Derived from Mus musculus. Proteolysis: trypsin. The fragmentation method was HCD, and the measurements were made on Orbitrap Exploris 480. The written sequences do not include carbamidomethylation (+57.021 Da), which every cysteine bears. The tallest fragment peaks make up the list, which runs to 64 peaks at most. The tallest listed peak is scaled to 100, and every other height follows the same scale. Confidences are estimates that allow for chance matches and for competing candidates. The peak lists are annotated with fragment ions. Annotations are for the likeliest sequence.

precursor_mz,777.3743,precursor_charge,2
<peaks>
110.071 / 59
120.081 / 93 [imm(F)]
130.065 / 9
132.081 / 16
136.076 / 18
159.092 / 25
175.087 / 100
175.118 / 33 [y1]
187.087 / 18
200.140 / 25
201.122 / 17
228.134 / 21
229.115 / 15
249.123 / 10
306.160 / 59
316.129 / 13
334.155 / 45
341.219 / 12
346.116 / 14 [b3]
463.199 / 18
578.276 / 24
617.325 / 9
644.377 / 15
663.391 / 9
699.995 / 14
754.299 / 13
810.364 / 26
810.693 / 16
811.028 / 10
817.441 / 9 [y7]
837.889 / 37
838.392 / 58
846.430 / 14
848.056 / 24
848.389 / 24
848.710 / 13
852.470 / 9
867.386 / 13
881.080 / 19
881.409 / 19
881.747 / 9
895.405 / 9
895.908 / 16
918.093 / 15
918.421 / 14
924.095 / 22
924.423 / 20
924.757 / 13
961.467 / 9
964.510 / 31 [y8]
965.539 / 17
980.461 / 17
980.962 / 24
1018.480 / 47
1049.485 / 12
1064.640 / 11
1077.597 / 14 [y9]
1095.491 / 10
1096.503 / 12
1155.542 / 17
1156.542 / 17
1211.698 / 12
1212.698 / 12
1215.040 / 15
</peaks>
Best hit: CGQMIFAQALVCR [high]
Mods: only the fixed ones | Chemical formula: C65H108N20O18S3 | Bonds covered: 5 of 12 | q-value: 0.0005 | Order not shown by the fragments: C1-Q3, A7-C12
Probable second peptide in the scan: FWEVISDEHGIDPTGTYHGDSDLQLDR (4+, m/z 776.36): 334.155 b2, 463.199 b3, 644.377 y5, 961.467 y8, 1018.480 y9, 1155.542 y10